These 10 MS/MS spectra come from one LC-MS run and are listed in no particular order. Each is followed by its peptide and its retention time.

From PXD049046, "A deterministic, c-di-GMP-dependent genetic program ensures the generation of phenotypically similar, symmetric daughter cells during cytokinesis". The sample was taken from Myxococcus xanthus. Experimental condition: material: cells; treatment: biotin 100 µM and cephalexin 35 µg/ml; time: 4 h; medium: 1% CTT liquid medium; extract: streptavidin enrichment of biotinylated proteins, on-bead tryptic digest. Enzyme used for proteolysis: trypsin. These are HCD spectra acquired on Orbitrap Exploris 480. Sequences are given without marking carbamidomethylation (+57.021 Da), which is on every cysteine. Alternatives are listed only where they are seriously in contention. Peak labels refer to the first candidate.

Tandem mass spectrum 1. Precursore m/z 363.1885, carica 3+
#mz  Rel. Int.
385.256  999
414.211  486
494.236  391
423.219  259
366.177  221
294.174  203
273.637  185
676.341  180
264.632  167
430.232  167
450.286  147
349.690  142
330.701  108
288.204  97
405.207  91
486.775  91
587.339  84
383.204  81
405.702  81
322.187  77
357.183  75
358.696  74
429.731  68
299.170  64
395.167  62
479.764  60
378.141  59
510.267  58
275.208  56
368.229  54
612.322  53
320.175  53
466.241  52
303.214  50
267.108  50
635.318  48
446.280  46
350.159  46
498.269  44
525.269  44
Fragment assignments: 303.214 y2, 450.286 y3, 587.339 y4, 294.174 y4^2, 358.696 y5^2, 423.219 y6^2, 479.764 y7^2, 320.175 y7^3, 349.690 y5-H2O^2, 414.211 y6-H2O^2, 357.183 parent-H2O^3
First choice: ELEEHFRK [confident]
RT (min): 11.0

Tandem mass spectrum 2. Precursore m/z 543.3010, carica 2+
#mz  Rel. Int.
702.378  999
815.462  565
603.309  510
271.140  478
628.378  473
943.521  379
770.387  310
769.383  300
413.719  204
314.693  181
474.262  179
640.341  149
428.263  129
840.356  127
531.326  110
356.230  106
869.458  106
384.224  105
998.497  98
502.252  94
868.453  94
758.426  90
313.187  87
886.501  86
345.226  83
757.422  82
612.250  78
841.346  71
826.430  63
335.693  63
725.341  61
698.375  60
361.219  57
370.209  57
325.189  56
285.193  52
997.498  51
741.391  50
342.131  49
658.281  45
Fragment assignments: 345.226 y3, 603.309 y5, 702.378 y6, 815.462 y7, 886.501 y8, 943.521 y9, 271.140 b4, 384.224 b5, 356.230 a5, 313.187 AGAI internal
First choice: AAGAIVEEIGR [confident]
Further peaks fit a co-eluting peptide: RTGLPDEVEPGLSVR, charge 3, m/z 542.29; its peaks: 361.219 y3, 428.263 b4, 531.326 y5, 628.378 y6, 640.341 b6, 757.422 y7, 769.383 b7, 868.453 b8, 997.498 b9
RT (min): 20.0

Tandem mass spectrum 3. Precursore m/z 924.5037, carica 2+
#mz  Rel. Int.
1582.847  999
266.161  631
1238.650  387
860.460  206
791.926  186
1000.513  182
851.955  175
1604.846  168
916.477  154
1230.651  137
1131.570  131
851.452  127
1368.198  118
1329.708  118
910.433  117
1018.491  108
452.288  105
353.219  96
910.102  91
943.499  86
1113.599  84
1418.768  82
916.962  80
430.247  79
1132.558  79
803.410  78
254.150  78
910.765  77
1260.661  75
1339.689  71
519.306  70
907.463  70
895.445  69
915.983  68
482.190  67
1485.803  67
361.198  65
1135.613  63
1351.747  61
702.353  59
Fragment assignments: 430.247 y3, 1018.491 y9, 1131.570 y10, 1230.651 y11, 1329.708 y12, 1485.803 y14, 1582.847 y15, 791.926 y15^2, 860.460 y16^2, 266.161 b2, 519.306 b5, 1418.768 b14, 1604.846 b15, 851.452 b16^2, 851.955 y16-NH3^2, 915.983 parent-NH3^2, 254.150 PGV internal, 353.219 PGVV internal, 452.288 PGVVV internal
First choice: KHPGVVVIAEESTAWPK [confident]
RT (min): 27.5

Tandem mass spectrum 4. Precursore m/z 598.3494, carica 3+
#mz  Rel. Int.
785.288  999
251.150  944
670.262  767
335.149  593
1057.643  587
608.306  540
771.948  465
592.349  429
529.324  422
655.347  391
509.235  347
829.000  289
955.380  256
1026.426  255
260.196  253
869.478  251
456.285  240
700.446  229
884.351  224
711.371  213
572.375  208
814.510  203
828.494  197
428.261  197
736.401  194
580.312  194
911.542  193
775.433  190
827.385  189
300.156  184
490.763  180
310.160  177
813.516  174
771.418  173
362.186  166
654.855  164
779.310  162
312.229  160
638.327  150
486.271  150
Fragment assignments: 572.375 y5, 700.446 y6, 813.516 y7, 1057.643 y9, 529.324 y9^2, 771.948 y13^2, 828.494 y14^2, 251.150 b2, 509.235 b4, 608.306 b5, 736.401 b6, 490.763 b8^2, 654.855 b11^2, 775.433 b13^2, 362.186 b3-H2O, 580.312 a5, 592.349 parent-H2O^3, 486.271 PFLQ internal, 829.000 y14^2 M+1
First choice: HLEEVKPFLQSIKPK [confident]
RT (min): 27.0

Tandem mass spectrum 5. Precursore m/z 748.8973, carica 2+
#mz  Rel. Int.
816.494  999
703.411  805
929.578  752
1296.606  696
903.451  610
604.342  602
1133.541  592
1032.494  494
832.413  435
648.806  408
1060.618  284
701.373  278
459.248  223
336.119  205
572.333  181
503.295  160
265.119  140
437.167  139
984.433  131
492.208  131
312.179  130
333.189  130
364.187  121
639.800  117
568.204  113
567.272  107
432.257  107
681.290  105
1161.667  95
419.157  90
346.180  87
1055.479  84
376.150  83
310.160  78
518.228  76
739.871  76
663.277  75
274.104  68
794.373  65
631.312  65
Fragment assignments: 333.189 y3, 432.257 y4, 503.295 y5, 604.342 y6, 703.411 y7, 816.494 y8, 929.578 y9, 1060.618 y10, 1161.667 y11, 336.119 b3, 437.167 b4, 568.204 b5, 681.290 b6, 794.373 b7, 572.333 y11-H2O^2, 419.157 b4-H2O, 663.277 b6-H2O, 274.104 GDT internal, 346.180 TML internal
First choice: YGDTMLLVTAVSAR [fairly confident]
Further peaks fit a co-eluting peptide: TVYTEAMEIFHR, charge 2, m/z 748.86; its peaks: 312.179 y2, 364.187 b3, 459.248 y3, 701.373 y5, 832.413 y6, 903.451 y7, 1032.494 y8, 1133.541 y9, 1296.606 y10
RT (min): 29.5

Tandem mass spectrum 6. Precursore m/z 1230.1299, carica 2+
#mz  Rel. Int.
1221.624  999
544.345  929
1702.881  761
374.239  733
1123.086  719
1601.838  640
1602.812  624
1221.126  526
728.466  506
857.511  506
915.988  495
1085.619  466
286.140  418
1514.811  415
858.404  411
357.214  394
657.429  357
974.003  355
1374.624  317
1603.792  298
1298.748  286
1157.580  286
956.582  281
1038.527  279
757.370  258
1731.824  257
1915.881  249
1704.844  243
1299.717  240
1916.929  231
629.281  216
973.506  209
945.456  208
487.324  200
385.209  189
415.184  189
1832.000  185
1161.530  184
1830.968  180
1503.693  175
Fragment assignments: 374.239 y3, 487.324 y4, 544.345 y5, 657.429 y6, 728.466 y7, 857.511 y8, 956.582 y9, 1085.619 y10, 1298.748 y12, 1514.811 y14, 1601.838 y15, 1702.881 y16, 1830.968 y17, 915.988 y17^2, 973.506 y18^2, 1123.086 y21^2, 286.140 b3, 385.209 b4, 629.281 b6, 757.370 b7, 858.404 b8, 945.456 b9, 1161.530 b11, 1374.624 b13, 1503.693 b14, 1731.824 b16, 1915.881 b18, 357.214 y3-NH3, 1221.126 parent-H2O^2, 1221.624 parent-NH3^2, 415.184 DAVE internal, 974.003 y18^2 M+1
First choice: VDAVEDKTSSENVEVEALGINLK [confident]
RT (min): 26.3

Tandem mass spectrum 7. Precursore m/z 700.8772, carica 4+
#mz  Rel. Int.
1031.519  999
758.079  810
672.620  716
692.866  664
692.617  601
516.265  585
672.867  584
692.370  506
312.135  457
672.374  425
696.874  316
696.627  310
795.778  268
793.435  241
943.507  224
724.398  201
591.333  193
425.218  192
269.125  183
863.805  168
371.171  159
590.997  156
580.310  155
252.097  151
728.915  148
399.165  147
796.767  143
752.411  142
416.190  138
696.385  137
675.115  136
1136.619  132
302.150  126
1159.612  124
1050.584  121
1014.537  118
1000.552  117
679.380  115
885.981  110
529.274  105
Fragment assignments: 1031.519 y10, 516.265 y10^2, 1159.612 y11, 580.310 y11^2, 679.380 y13^2, 728.915 y14^2, 793.435 y15^2, 590.997 y17^3, 943.507 y18^2, 1050.584 y20^2, 724.398 y21^3, 1136.619 y22^2, 758.079 y22^3, 795.778 y23^3, 863.805 y25^3, 269.125 b3, 416.190 b4, 529.274 b5, 252.097 b3-NH3, 399.165 b4-NH3, 696.385 parent-H2O^4, 696.627 parent-NH3^4, 302.150 PGF internal, 591.333 y17^3 M+1, 696.874 parent-NH3^4 M+1
First choice: NPGFITATIDGKEVVVKPGTNMIEAAK [confident]
RT (min): 27.3

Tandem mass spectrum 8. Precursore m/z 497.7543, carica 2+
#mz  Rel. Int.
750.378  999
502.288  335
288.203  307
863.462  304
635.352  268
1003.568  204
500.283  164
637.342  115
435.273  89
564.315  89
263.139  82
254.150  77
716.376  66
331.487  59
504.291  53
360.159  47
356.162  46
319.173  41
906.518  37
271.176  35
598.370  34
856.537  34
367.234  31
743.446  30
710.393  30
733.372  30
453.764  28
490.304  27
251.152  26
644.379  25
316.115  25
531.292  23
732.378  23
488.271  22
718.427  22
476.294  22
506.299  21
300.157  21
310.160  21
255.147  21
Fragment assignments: 288.203 y2, 435.273 y3, 564.315 y4, 635.352 y5, 750.378 y6, 863.462 y7, 360.159 b3, 271.176 y2-NH3, 300.157 LDA internal, 316.115 DAE internal
First choice: MLDAEFIR [confident]
Further peaks fit a co-eluting peptide: KVYVPGVLHPDLR, charge 3, m/z 498.29; its peaks: 490.304 b4, 500.283 y4, 637.342 y5, 644.379 b6, 743.446 b7, 906.518 y8, 1003.568 y9
RT (min): 23.0

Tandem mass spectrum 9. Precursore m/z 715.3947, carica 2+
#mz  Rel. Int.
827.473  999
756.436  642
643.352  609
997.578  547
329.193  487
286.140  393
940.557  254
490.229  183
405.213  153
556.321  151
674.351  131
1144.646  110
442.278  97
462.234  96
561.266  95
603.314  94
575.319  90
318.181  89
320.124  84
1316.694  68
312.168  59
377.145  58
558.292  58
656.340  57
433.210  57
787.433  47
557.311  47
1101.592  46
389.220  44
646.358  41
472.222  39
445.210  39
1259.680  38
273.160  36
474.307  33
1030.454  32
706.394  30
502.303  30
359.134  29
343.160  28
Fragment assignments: 329.193 y3, 442.278 y4, 556.321 y5, 643.352 y6, 756.436 y7, 827.473 y8, 940.557 y9, 997.578 y10, 1144.646 y11, 1259.680 y12, 1316.694 y13, 286.140 b3, 433.210 b4, 490.229 b5, 603.314 b6, 674.351 b7, 787.433 b8, 1101.592 b11, 312.168 y3-NH3, 472.222 b5-H2O, 656.340 b7-H2O, 405.213 a4, 462.234 a5, 575.319 a6, 646.358 a7, 706.394 parent-H2O^2, 318.181 FGL internal, 320.124 GDF internal, 377.145 GDFG internal, 389.220 FGLA internal
First choice: LGDFGLALSNLPGR [confident]
RT (min): 31.2

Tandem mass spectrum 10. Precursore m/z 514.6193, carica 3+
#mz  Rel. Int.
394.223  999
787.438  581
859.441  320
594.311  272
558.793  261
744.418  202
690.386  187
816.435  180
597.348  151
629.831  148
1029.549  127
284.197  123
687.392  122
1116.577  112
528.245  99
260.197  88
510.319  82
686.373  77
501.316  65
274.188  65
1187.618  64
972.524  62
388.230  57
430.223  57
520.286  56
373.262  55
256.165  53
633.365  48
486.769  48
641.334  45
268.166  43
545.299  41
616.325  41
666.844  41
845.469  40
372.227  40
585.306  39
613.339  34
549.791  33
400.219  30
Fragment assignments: 274.188 y2, 510.319 y4, 597.348 y5, 744.418 y6, 859.441 y7, 430.223 y7^2, 972.524 y8, 486.769 y8^2, 1029.549 y9, 1116.577 y10, 558.793 y10^2, 1187.618 y11, 594.311 y11^2, 629.831 y12^2, 686.373 y13^2, 284.197 b3, 585.306 b12^2, 549.791 y10-H2O^2, 256.165 LAA internal
First choice: AVLAASGLDFSHVVR [confident]
Further peaks fit a co-eluting peptide: EIPGLMELK, charge 2, m/z 515.29; its peaks: 260.197 y2, 633.365 y5, 641.334 b6, 690.386 y6, 787.438 y7
RT (min): 26.1